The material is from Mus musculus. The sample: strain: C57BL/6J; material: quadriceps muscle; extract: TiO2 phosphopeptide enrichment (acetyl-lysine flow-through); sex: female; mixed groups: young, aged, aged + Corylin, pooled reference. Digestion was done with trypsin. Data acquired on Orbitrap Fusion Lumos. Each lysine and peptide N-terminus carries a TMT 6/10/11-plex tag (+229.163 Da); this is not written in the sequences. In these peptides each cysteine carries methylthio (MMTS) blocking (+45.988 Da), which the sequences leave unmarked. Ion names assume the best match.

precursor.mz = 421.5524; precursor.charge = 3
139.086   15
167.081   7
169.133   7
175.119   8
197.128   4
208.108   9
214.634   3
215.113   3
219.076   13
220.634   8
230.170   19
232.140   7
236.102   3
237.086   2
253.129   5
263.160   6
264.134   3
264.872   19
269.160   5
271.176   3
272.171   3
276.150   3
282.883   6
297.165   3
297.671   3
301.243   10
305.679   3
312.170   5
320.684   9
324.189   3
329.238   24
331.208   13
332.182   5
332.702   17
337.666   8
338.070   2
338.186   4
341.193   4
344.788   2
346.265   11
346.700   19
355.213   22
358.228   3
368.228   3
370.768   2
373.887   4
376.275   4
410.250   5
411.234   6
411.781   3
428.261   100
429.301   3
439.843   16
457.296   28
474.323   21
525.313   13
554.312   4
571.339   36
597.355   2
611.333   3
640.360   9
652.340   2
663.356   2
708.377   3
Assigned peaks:
- 175.119: y1 +R
- 232.140: y2 +G
- 331.208: y3 +V
- 428.261: y4 +P
- 214.634: y4^2
- 525.313: y5 +P
- 263.160: y5^2
- 329.238: b1 +V
- 457.296: b2 +Q
- 571.339: b3 +N
- 215.113: y2-17
- 410.250: y4-18
- 411.234: y4-17
- 297.671: y6-98^2
- 708.377: y7-98
- 554.312: b3-17
- 640.360: b4-98
- 301.243: a1
- 429.301: a2
- 169.133: internal PV-28
- 197.128: internal PV
- 230.170: tag ion
Ranked matches: {"VQNS[+79.9663]PPVGR": "99%"}
Modifications: phosphorylation on S4 | Formula: C48[13C]4H89N15[15N]O18P | Precursor error: -2.3 ppm | Intensity explained: 52% | Protein: Transforming acidic coiled-coil-containing protein 2 (Tacc2, Q9JJG0) | Position in protein: 416-424 | Measured neutral mass: 1261.635 Da